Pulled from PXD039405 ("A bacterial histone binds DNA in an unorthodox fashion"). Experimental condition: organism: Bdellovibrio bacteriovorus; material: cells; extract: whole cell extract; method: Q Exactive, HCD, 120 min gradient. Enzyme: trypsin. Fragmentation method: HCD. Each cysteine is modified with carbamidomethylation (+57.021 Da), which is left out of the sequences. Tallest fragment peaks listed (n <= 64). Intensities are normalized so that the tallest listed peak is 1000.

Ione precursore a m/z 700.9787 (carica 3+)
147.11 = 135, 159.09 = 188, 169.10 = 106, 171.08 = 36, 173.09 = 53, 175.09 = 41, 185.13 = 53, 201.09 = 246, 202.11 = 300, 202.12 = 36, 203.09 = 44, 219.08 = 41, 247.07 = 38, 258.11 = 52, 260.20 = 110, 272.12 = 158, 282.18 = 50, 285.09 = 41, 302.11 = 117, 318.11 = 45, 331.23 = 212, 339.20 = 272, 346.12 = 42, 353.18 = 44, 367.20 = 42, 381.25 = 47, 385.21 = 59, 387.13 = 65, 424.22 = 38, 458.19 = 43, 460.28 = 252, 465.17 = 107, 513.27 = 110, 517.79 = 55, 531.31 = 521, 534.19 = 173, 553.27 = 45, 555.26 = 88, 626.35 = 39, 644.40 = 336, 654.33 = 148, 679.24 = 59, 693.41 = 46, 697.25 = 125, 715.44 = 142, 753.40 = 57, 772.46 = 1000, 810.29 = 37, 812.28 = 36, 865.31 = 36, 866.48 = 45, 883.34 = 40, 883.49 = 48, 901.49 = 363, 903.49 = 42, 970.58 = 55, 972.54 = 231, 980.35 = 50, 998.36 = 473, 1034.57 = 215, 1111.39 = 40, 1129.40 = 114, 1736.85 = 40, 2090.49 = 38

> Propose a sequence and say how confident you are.
MGSEEYWDMAEGALAEALK
Reliability: 98%

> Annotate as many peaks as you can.
147.11 → y1
159.09 → Imm-W
173.09 → int(AE-CO)
175.09 → int(MA-CO)
185.13 → int(AL)
201.09 → int(AE)
203.09 → int(MA)
219.08 → int(DM-CO)
247.07 → int(DM)
258.11 → int(AEG)
260.20 → y2
272.12 → int(AEA)
302.11 → int(WD)
318.11 → int(DMA)
331.23 → y3
346.12 → int(SEE)
385.21 → int(ALAE)
387.13 → b4-H2O
460.28 → y4
465.17 → int(YWD)
531.31 → y5
534.19 → b5
644.40 → y6
679.24 → b6-H2O
697.25 → b6
715.44 → y7
772.46 → y8
865.31 → b7-H2O
883.34 → b7
883.49 → y9-H2O
901.49 → y9
972.54 → y10
980.35 → b8-H2O
998.36 → b8
1111.39 → b9-H2O
1129.40 → b9

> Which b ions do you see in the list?
b5, b6, b7, b8 and b9.

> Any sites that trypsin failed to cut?
The peptide contains none.

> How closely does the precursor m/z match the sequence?
Theoretical m/z 700.9799; mass error -1.8 ppm.